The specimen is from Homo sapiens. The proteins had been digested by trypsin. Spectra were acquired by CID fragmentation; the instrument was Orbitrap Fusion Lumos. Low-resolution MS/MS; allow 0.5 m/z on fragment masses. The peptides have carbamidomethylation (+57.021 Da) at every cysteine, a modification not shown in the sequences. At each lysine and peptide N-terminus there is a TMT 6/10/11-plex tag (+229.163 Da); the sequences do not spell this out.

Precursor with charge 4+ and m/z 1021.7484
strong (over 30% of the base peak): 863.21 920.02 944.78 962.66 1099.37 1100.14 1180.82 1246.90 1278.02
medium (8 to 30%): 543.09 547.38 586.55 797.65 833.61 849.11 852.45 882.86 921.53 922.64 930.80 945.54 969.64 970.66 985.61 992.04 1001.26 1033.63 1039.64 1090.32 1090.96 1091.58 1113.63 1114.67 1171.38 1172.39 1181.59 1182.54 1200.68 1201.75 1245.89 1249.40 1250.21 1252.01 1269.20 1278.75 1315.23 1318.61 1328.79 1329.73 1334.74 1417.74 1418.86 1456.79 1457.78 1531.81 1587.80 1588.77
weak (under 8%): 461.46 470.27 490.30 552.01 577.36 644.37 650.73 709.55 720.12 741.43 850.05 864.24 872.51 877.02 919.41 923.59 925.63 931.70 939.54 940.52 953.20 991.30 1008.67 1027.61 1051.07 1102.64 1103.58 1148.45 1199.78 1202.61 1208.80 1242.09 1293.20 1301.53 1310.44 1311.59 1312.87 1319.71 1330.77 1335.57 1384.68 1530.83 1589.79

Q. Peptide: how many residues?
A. Length: 36 residues.

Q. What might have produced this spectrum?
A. MEGPPPTYSEVIGHYPGSSFQHQQSSGPPSLLEGTR
Confidence: almost certain
Alternative assignments: -

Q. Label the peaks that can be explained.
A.
* 490.30 = b2
* 547.38 = b3
* 644.37 = b4
* 741.43 = b5
* 797.65 = y15(2+)
* 863.21 = b14(2+)
* 872.51 = y8
* 921.53 = b7-H2O
* 939.54 = b7
* 940.52 = b7+i
* 944.78 = b15(2+)
* 969.64 = y9
* 1008.67 = y10-H2O
* 1099.37 = y21(2+)
* 1102.64 = b8
* 1103.58 = b8+i
* 1113.63 = y11
* 1114.67 = y11+i
* 1180.82 = y22(2+)
* 1200.68 = y12
* 1201.75 = y12+i
* 1249.40 = y23(2+)
* 1278.02 = y24(2+)
* 1318.61 = b10
* 1319.71 = b10+i
* 1328.79 = y13
* 1329.73 = y13+i
* 1417.74 = b11
* 1418.86 = b11+i
* 1456.79 = y14
* 1457.78 = y14+i
* 1530.83 = b12
* 1531.81 = b12+i
* 1587.80 = b13
* 1588.77 = b13+i

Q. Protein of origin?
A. Protein TMEPAI (PMEPA1, Q969W9), residues 225 to 260.

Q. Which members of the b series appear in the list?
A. b2, b3, b4, b5, b7, b8, b10, b11, b12, b13, b14 and b15.

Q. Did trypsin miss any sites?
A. It has none.

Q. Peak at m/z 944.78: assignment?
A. The annotation at m/z 944.78 is b15(2+), which stands for the first 15 residues (MEGPPPTYSEVIGHY), charge 2+.